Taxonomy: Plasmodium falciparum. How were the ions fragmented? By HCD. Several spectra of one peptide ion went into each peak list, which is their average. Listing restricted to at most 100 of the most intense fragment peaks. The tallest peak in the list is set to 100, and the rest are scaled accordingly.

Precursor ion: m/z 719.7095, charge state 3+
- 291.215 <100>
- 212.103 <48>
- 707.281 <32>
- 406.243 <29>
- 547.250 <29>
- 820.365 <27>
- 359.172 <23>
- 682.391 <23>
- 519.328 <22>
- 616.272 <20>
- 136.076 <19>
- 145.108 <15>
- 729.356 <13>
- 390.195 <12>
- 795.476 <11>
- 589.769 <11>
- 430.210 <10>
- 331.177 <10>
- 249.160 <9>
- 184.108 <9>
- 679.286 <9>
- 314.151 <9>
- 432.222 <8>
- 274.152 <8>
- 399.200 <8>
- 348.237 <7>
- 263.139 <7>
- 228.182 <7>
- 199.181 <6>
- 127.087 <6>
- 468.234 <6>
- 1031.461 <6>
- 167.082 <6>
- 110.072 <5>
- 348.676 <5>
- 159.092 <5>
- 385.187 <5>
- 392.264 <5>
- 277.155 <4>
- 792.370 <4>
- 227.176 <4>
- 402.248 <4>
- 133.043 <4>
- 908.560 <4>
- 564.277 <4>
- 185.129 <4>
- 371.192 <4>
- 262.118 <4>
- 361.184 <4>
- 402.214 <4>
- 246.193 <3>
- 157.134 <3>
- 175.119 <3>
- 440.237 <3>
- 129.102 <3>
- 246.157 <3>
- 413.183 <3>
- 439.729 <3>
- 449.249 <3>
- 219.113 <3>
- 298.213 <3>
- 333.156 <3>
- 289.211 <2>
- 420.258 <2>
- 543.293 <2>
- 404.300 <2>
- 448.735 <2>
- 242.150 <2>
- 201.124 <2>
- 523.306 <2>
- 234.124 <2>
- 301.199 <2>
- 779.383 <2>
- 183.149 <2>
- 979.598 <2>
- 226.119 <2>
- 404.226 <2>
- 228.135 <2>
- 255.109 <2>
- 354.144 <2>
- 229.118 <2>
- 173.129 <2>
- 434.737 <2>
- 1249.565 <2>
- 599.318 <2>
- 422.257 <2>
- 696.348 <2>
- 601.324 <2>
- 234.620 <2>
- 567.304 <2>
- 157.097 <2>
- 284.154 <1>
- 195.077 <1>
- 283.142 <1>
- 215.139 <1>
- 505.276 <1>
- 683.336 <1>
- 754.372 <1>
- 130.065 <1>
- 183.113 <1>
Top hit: (+144.10)-ESADC(+57.02)IPNFAIIYLDK(+144.10)
Confidence in the match: 0.99
Close rivals: none in contention
Modifications: an iTRAQ 4-plex tag on the N-terminus, carbamidomethylation on C5 and an iTRAQ 4-plex tag on K16; Monoisotopic mass: 2156.1067 Da; Bonds covered: 14 of 15
Marked peaks: 133.043 is C(cam) immonium; 136.076 is Y immonium; 145.108 is tag ion; 157.134 is int. AI-CO; 184.108 is int. PN-CO; 185.129 is int. AI; 199.181 is int. II-CO; 201.124 is int. LD-CO; 212.103 is int. PN; 219.113 is int. FA; 227.176 is int. II; 229.118 is int. LD; 234.124 is int. NF-CO; 246.157 is a1; 249.160 is int. IY-CO; 262.118 is int. NF; 274.152 is b1; 277.155 is int. IY; 291.215 is y1; 298.213 is int. AII; 333.156 is int. NFA; 359.172 is int. PNF; 361.184 is b2; 404.226 is a3; 406.243 is y2; 430.210 is int. PNFA; 432.222 is b3; 519.328 is y3; 543.293 is int. PNFAI; 547.250 is b4; 679.286 is a5; 682.391 is y4; 707.281 is b5; 792.370 is a6; 795.476 is y5; 820.365 is b6; 908.560 is y6; 979.598 is y7; 1031.461 is b8; 1249.565 is b10